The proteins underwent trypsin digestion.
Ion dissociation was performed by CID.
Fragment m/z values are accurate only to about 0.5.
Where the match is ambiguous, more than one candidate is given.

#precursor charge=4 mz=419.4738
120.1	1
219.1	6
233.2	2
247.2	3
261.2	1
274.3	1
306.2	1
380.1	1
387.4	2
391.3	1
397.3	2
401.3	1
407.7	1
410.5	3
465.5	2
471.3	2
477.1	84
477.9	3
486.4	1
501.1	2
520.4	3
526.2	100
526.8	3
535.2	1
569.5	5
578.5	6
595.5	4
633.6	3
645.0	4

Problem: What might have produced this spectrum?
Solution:
#1 VFYQHNRDEVIVR: 99%

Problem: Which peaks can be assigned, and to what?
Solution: 120.1 F immonium, 247.2 b2, 387.4 y3, 477.1 y11³⁺, 526.2 y12³⁺, 569.5 y9²⁺, 595.5 b9²⁺, 633.6 y10²⁺, 645.0 b10²⁺